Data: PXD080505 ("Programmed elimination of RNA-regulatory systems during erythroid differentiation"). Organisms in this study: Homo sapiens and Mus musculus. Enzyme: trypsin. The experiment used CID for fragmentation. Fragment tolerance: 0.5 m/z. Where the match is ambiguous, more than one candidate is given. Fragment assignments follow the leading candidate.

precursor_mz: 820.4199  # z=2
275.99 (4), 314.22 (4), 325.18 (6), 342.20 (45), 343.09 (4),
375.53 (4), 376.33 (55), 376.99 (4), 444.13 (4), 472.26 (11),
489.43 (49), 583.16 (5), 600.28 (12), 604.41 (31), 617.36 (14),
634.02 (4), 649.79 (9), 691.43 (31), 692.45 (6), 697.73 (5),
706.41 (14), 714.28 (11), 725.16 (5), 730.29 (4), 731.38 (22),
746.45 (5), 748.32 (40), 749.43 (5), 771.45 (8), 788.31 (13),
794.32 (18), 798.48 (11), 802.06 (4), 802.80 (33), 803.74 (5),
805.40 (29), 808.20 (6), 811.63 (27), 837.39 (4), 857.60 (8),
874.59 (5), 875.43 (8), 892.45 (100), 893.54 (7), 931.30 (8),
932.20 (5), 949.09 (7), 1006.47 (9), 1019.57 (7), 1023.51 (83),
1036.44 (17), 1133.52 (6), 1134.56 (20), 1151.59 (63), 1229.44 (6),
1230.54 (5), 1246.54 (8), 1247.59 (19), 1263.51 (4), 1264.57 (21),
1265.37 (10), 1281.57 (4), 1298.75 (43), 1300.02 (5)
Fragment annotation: 376.33 (y1) | 489.43 (y2) | 604.41 (y3) | 691.43 (y4) | 805.40 (y5) | 892.45 (y6) | 1023.51 (y7) | 1151.59 (y8) | 1298.75 (y9) | 649.79 (y9 2+) | 706.41 (y10 2+) | 342.20 (b3) | 617.36 (b5) | 748.32 (b6) | 1036.44 (b9) | 1264.57 (b11) | 874.59 (y6-H2O) | 875.43 (y6-NH3) | 1006.47 (y7-NH3) | 1281.57 (y9-NH3) | 325.18 (b3-NH3) | 472.26 (b4-NH3) | 600.28 (b5-NH3) | 730.29 (b6-H2O) | 731.38 (b6-NH3) | 1019.57 (b9-NH3) | 1246.54 (b11-H2O) | 1247.59 (b11-NH3) | 314.22 (a3) | 1134.56 (y8-NH3 or b10-NH3) | 811.63 (prec-H2O 2+) | 692.45 (y4 iso1) | 749.43 (b6 iso1) | 893.54 (y6 iso1) | 1265.37 (b11 iso1)
Proposed sequence: NNLFQMSNSDIK(tmt) (confidence 99%)
Molecular formula: C67[13C]4H115N18[15N]O23S | Theoretical neutral mass: 1638.8238 Da | Intensity explained: 80% | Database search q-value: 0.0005 | Residues whose order the peaks leave open: none